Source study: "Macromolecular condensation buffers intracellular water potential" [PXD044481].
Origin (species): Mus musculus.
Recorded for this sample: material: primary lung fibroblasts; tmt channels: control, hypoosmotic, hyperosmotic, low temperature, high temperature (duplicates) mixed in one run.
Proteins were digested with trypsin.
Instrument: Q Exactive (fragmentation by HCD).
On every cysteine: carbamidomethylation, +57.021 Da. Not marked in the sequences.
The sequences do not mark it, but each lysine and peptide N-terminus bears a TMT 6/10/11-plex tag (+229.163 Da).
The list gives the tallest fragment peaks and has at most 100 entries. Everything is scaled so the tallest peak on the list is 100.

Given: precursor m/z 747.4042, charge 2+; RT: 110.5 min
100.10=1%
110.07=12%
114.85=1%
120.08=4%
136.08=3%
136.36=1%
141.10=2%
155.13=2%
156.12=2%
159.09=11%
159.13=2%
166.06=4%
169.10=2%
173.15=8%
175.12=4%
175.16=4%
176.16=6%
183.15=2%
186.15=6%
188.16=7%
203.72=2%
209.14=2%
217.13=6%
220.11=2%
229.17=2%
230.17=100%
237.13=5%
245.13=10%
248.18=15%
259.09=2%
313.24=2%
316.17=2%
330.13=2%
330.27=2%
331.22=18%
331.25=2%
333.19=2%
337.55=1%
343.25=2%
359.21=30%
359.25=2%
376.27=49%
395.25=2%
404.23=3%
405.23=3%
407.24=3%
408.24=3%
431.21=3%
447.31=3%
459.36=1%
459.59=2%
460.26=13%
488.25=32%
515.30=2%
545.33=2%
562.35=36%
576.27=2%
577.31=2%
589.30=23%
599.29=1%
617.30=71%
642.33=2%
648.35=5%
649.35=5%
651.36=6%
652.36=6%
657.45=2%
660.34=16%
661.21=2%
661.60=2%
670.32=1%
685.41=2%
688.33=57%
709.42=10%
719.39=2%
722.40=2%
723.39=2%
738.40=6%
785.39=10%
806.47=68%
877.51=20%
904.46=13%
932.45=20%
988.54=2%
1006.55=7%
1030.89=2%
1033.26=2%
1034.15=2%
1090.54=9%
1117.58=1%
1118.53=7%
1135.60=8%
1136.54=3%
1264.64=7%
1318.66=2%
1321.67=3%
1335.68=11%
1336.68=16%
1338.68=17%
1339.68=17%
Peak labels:
376.27  y1 +K
562.35  y2 +W
709.42  y3 +F
806.47  y4 +P
877.51  y5 +A
1006.55  y6 +E
1135.60  y7 +E
359.21  b1 +E
488.25  b2 +E
617.30  b3 +E
688.33  b4 +A
785.39  b5 +P
932.45  b6 +F
1118.53  b7 +W
359.25  y1-NH3
545.33  y2-NH3
988.54  y6-H2O
1117.58  y7-H2O
599.29  b3-H2O
670.32  b4-H2O
331.22  a1
460.26  a2
589.30  a3
660.34  a4
904.46  a6
1090.54  a7
738.40  prec-H2O++
141.10  AP-CO internal
169.10  AP internal
217.13  PF-CO internal
245.13  PF internal
259.09  EE internal
316.17  APF internal
330.13  EEA internal
431.21  PFW internal
120.08  F immonium
159.09  W immonium
230.17  cleaved tag
Peptide call: EEEAPFWK
Conf.: 99%
Alternatives: none found
Chemical formula: C65[13C]8H106N12[15N]2O19; Calculated mass: 1492.7968 Da; Error: -2.0 ppm; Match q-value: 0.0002; From protein: Uncharacterized protein C1orf198 homolog (Q8C3W1); Residues: 186-193